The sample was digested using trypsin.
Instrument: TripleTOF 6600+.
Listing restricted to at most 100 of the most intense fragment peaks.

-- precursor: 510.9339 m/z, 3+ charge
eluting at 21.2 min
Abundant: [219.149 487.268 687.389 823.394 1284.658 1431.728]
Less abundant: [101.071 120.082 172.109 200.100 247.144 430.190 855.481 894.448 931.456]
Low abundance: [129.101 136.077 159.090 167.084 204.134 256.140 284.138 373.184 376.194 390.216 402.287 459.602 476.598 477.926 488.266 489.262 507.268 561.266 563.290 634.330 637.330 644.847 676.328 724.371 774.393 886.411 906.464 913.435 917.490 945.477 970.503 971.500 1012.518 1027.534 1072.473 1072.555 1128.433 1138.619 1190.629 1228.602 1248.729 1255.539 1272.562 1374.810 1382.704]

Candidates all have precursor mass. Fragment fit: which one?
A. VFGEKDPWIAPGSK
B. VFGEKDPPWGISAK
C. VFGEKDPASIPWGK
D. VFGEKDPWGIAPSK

Selected: C, VFGEKDPASIPWGK.

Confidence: probable, 90%
Ion assignments: 204.134 y2 | 390.216 y3 | 487.268 y4 | 687.389 y6 | 855.481 y8 | 970.503 y9 | 1284.658 y12 | 1431.728 y13 | 247.144 b2 | 676.328 b6 | 931.456 b9 | 129.101 y1-H2O | 373.184 y3-NH3 | 634.330 y12-NH3++ | 913.435 b9-H2O | 219.149 a2 | 120.082 F immonium | 159.090 W immonium